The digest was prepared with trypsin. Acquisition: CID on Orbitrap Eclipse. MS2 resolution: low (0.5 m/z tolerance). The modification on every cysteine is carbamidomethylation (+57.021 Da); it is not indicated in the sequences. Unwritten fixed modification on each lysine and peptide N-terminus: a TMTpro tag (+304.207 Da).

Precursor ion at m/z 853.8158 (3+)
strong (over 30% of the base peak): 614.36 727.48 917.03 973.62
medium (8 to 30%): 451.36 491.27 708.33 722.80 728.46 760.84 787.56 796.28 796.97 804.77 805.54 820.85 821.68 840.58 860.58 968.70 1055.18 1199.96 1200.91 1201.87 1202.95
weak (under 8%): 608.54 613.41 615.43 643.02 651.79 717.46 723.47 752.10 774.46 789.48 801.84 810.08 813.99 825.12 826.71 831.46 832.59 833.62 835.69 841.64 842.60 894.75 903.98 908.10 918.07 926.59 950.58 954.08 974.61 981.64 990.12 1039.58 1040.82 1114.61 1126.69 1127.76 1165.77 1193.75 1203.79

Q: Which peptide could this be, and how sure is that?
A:
#1 KEDFSSMSAQLLYK	99%

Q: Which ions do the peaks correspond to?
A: 451.36: y(1), 491.27: b(3)(2+), 614.36: y(2), 615.43: y(2) M+1, 717.46: b(7)(2+), 727.48: y(3), 728.46: y(3) M+1, 760.84: b(8)(2+), 787.56: b(9)-H2O(2+), 796.28: b(9)(2+), 840.58: y(4), 841.64: y(4) M+1, 860.58: b(10)(2+), 917.03: b(11)(2+), 950.58: y(5)-H2O, 968.70: y(5), 973.62: b(12)(2+), 981.64: b(3), 1039.58: y(6), 1055.18: b(13)(2+), 1126.69: y(7)

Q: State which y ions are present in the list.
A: y1, y2, y3, y4, y5, y6 and y7.

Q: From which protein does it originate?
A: Rabankyrin-5 (ANKFY1, Q9P2R3), residues 199 to 212.

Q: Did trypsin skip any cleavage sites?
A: Cleavage was missed after K1, for a total of 1.

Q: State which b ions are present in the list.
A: b3, b7, b8, b9, b10, b11, b12 and b13.